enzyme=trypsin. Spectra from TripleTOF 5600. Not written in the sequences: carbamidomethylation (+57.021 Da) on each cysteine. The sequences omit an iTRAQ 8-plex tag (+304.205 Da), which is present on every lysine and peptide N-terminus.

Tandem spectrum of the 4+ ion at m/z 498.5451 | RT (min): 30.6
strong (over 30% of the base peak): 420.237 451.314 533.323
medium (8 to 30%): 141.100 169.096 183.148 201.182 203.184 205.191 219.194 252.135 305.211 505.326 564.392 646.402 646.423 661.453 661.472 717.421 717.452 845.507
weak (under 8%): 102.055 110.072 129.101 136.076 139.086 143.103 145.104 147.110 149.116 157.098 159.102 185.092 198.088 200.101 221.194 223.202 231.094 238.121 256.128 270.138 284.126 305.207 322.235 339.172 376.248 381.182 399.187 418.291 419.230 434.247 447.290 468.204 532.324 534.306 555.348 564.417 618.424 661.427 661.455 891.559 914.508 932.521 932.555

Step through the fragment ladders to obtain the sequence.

Neutral precursor mass: 1990.151 Da, from m/z 498.5451 at charge 4+.

The y ladder begins at 19.018 (water plus a proton) and is read from the C-terminus:
y1 451.314: +432.296 = K(+304.21)
y2 564.392: +113.078 = L/I
y3 661.455: +97.063 = P
y5 891.559: +230.104 = a gap that may be E + T, or M + V (this step gives no order)
Interval from the last y ion to the full peptide (MH+): 1099.60 = residues not identified by this step

For the b series, read from the N-terminus and start from a proton (1.007):
b1 420.237: +419.230 = D with the terminal +304.21
b2 533.323: +113.086 = L/I
b3 646.402: +113.079 = L/I
b4 717.452: +71.050 = A
b5 845.507: +128.055 = Q
b6 932.521: +87.014 = S

Given the precursor mass, the b ion at 932.521 and the y ion at 891.559 break bonds that are 168.09 apart: a gap that may be A + P (this step gives no order)

From these steps alone: DLLAQS{168.09}{230.104}PLK. L = Leu or Ile.

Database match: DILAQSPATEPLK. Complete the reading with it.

168.09 Da is PA, whose residues add up to 168.090.
230.104 Da is TE, whose residues add up to 230.090.
Its calculated mass is 1990.156 Da, and the precursor gives 1990.151.

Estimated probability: 99%
Interpreted peaks: 102.055 [imm(E)], 141.100 [int PA-CO], 157.098 [int SP-CO], 169.096 [int PA], 185.092 [int SP], 200.101 [int AQ], 231.094 [int TE], 256.128 [int SPA], 305.211 [tag ion], 399.187 [int PATE], 420.237 [b(1)], 451.314 [y(1)], 505.326 [a(2)], 533.323 [b(2)], 564.392 [y(2)], 618.424 [a(3)], 646.402 [b(3)], 661.455 [y(3)], 717.452 [b(4)], 845.507 [b(5)], 891.559 [y(5)], 914.508 [b(6)-H2O], 932.521 [b(6)]